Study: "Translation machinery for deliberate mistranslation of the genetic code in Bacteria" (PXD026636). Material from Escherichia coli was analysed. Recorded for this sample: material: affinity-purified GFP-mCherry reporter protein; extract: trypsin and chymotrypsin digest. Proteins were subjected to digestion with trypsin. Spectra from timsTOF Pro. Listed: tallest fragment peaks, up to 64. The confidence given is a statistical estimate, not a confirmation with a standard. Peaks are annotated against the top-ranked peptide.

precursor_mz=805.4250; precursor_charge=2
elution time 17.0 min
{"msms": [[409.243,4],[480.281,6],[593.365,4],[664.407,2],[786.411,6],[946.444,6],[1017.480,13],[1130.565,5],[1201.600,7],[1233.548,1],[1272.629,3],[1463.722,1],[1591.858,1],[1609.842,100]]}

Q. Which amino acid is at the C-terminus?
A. K = lysine.

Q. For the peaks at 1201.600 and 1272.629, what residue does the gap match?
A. The residue matching the gap of 71.029 is alanine (A), residue mass 71.037.

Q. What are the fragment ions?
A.
b4: 409.243
b5: 480.281
b6: 593.365
b7: 664.407
y6: 786.411
y7: 946.444
y8: 1017.480
y9: 1130.565
y10: 1201.600
y11: 1272.629
b13: 1463.722
precursor: 1609.842

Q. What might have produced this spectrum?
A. [Gln->pyro-Glu]-QLLAALAC[Carbamidomethyl]PEHLYK (confidence 99%)